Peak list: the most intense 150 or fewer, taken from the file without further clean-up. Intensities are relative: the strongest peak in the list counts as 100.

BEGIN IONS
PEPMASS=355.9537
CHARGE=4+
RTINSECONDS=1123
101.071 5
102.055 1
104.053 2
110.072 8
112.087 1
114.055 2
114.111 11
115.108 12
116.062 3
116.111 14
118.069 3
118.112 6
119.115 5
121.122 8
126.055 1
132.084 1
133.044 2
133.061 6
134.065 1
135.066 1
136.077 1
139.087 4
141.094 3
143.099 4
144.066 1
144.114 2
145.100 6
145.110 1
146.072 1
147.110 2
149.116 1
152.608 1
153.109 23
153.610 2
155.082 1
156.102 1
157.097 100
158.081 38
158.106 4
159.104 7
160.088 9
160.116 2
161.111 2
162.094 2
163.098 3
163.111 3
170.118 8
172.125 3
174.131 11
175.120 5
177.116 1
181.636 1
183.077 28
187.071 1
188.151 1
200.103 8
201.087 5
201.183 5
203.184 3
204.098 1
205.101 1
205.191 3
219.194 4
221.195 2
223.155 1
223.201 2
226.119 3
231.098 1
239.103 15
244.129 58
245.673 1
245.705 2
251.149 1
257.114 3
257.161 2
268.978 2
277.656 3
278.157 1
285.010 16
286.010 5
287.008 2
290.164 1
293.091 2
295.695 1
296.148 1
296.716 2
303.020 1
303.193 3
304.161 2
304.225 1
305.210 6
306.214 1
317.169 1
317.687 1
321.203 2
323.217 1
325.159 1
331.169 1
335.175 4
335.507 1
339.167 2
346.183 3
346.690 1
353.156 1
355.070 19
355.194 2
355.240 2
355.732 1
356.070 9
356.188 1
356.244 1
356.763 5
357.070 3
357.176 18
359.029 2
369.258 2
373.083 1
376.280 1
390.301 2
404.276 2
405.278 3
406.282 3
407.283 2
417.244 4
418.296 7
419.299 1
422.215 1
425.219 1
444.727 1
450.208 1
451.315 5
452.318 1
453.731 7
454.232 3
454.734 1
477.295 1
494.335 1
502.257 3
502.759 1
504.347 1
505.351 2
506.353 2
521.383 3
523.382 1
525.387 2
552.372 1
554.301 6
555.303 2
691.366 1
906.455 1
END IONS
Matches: {"(itraq8)-LPGGTHHIER": "90%"}
Modified residues: an iTRAQ 8-plex tag on the N-terminus; Formula: C55[13C]7H101N20[15N]O17; Calculated monoisotopic mass: 1419.7890 Da; Precursor mass error: -2.3 ppm; Cleavages seen: 8 of 9; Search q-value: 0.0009; Observed mass: 1419.786 Da
Fragment ions: 102.055 [immonium E], 110.072 [immonium H], 112.087 [immonium R-NH3], 114.111 [tag reporter], 115.108 [tag reporter], 116.111 [tag reporter], 118.112 [tag reporter], 119.115 [tag reporter], 121.122 [tag reporter], 175.120 [y1], 277.656 [y4++], 278.157 [y4++ isotope], 304.161 [y2], 305.210 [tag ion], 306.214 [tag ion isotope], 335.175 [y9+++], 335.507 [y9+++ isotope], 346.183 [y5++], 390.301 [a1], 417.244 [y3], 418.296 [b1], 419.299 [b1 isotope], 425.219 [y7++], 444.727 [y8-H2O++], 453.731 [y8++], 454.232 [y8++ isotope], 454.734 [y8++ 2nd isotope], 502.257 [y9++], 502.759 [y9++ isotope], 554.301 [y4], 555.303 [y4 isotope], 691.366 [y5], 906.455 [y8]

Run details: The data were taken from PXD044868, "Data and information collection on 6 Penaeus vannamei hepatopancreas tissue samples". Species sampled: Penaeus vannamei. Protease for the digest: trypsin. The data come from Q Exactive HF.